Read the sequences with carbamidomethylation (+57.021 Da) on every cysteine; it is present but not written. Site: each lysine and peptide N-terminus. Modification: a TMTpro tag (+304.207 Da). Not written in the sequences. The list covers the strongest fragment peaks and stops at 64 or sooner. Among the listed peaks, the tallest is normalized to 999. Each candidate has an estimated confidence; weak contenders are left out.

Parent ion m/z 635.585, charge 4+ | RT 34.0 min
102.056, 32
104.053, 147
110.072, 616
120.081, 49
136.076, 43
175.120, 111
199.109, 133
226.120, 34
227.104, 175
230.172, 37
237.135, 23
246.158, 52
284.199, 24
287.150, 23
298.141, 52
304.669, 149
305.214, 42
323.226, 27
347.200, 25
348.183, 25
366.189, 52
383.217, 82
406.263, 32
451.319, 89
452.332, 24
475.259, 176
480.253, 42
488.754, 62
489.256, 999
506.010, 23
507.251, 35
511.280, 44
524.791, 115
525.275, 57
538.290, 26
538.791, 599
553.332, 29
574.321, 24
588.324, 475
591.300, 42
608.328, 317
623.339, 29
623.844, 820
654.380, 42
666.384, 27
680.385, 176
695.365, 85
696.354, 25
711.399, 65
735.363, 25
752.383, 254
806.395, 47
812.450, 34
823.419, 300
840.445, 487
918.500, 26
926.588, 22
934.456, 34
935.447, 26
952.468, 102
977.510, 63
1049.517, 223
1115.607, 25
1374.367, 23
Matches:
#1 TFTGEHVVALMPEAGSPQHAR 99%
Mods: only the fixed ones | Formula: C105[13C]7H176N30[15N]2O33S | Bonds covered: 20 of 20 | Source protein: Ganglioside-induced differentiation-associated protein 1-like 1 (Gdap1l1, Q8VE33) | Measured neutral mass: 2538.311 Da | Order not shown by the fragments: none
Assigned peaks: 175.12 = y1, 246.16 = y2, 383.22 = y3, 511.28 = y4, 608.33 = y5, 304.67 = y5++, 695.37 = y6, 348.18 = y6++, 752.38 = y7, 823.42 = y8, 952.47 = y9, 1049.52 = y10, 406.26 = b1, 553.33 = b2, 654.38 = b3, 711.40 = b4, 840.45 = b5, 977.51 = b6, 489.26 = b6++, 538.79 = b7++, 588.32 = b8++, 623.84 = b9++, 680.39 = b10++, 366.19 = y3-NH3, 591.30 = y5-NH3, 735.36 = y7-NH3, 806.40 = y8-NH3, 934.46 = y9-H2O, 480.25 = b6-H2O++, 812.45 = a5, 199.11 = PE-CO internal, 226.12 = PQ internal, 227.10 = PE internal, 237.14 = HV internal, 284.20 = VAL internal, 298.14 = PEA internal, 102.06 = imm E, 104.05 = imm M, 110.07 = imm H, 120.08 = imm F, 305.21 = intact tag

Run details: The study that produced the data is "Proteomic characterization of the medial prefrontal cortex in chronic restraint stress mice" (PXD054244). The sample was taken from Mus musculus. Sample conditions: material: medial prefrontal cortex. For digestion, trypsin was used. Instrument for these spectra: Orbitrap Fusion Lumos.